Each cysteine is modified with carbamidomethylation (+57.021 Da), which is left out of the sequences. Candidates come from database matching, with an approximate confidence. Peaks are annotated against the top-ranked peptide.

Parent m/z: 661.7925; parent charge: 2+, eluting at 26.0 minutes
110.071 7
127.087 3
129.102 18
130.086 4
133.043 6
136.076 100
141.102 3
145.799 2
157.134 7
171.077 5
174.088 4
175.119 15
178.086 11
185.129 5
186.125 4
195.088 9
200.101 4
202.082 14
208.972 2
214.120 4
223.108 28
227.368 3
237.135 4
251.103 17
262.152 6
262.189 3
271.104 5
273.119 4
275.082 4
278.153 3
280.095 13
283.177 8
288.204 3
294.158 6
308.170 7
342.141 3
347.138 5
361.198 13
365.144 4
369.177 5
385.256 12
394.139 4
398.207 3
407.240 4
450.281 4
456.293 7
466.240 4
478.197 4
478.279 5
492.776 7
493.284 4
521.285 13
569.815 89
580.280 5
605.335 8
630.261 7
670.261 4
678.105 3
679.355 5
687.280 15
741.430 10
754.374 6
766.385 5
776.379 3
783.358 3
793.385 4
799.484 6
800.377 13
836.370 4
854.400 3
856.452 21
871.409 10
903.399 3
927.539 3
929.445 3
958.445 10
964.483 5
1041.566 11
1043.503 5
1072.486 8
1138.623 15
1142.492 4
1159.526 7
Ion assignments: imm. Y (136.076); a2 (223.108); b2 (251.103); y6 (687.280); y2 (280.095); y7 (800.377); y9 (958.445); y8 (871.409); y10 (1072.486); y5 (630.261); imm. H (110.071); internal LGH (308.170); y11 (1159.526); internal GHV (294.158); imm. C(cam) (133.043); b3-H2O (347.138); b10 (1043.503); internal NSA (273.119); y3 (394.139); internal LGHV (407.240); b3 (365.144); y6-NH3 (670.261); y11-NH3 (1142.492); b9 (929.445); y7-NH3 (783.358)
Possible identities:
* YSNSALGHVNCT (prob. 99%)
Formula: C54H83N17O20S; Calculated mass: 1321.5721 Da; Error: -1.2 ppm; Intensity explained: 40%; Backbone bonds with an ion: 9 of 11; From protein: Reticulon-4 (RTN4, Q9NQC3); Organism: Homo sapiens; Precursor neutral mass: 1321.570 Da; Peptide ends: one end was not made by the enzyme; Stretches of unproven order: H8-V9, C11-T12

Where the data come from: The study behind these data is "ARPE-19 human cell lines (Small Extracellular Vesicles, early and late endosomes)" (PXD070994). Sample: Homo sapiens. Recorded for this sample: strain: ARPE-19; material: late endosomes; genotype: wild type. The protein sample was treated with trypsin for digestion. Data acquired on Q Exactive HF.